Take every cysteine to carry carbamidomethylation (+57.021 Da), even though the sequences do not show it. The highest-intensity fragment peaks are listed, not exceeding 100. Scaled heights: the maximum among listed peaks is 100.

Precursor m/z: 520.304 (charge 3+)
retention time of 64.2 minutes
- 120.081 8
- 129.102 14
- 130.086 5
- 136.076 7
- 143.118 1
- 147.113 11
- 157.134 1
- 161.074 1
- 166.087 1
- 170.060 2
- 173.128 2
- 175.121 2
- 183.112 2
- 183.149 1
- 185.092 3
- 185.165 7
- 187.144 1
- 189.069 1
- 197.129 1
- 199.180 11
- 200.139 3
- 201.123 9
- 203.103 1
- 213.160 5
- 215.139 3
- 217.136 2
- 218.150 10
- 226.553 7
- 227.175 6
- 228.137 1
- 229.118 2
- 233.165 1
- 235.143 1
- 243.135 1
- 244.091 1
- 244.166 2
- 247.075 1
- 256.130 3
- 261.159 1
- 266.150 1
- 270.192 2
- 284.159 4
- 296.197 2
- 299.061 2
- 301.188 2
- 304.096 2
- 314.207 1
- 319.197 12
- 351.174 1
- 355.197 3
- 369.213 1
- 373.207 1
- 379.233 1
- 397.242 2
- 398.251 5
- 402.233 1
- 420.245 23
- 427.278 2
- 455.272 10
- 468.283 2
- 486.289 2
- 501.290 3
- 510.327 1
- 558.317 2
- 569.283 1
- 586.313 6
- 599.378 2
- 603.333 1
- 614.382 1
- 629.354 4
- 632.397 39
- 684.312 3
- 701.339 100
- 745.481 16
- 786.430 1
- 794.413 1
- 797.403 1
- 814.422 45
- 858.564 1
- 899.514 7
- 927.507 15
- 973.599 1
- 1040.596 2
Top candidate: RIQGMDIIIVTTAK
Match probability: 0.99
Theoretical neutral mass: 1557.8912 Da; Intensity explained: 83%; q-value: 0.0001; Measured neutral mass: 1557.890 Da
What each peak is:
* 129.102 = y1-H2O
* 130.086 = y1-NH3
* 147.113 = y1
* 161.074 = int. GM-CO
* 185.092 = int. TT-H2O
* 185.165 = int. IV-CO
* 189.069 = int. GM
* 199.180 = int. II-CO
* 200.139 = y2-H2O
* 201.123 = y2-NH3
* 203.103 = int. TT
* 213.160 = int. IV
* 218.150 = y2
* 227.175 = int. II
* 228.137 = b4++
* 229.118 = int. DI
* 247.075 = int. MD
* 270.192 = b2
* 296.197 = int. IVT-H2O
* 301.188 = y3-H2O
* 304.096 = int. GMD
* 314.207 = int. IVT
* 319.197 = y3
* 351.174 = b6++
* 373.207 = int. VTTA
* 398.251 = b3
* 402.233 = y4-H2O
* 420.245 = y4
* 427.278 = a4
* 455.272 = b4
* 558.317 = a5
* 569.283 = b5-NH3
* 586.313 = b5
* 614.382 = y6-H2O
* 632.397 = y6
* 684.312 = b6-NH3
* 701.339 = b6
* 745.481 = y7
* 786.430 = a7
* 797.403 = b7-NH3
* 814.422 = b7
* 858.564 = y8
* 899.514 = a8
* 927.507 = b8
* 973.599 = y9
* 1040.596 = b9

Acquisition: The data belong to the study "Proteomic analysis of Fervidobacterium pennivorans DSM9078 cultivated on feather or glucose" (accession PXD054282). Sample organism: Fervidobacterium pennivorans DSM 9078. Sample conditions: strain: DSM 9078; genome: CP003260. Cleavage enzyme: trypsin. Acquisition was done on Orbitrap Exploris 480.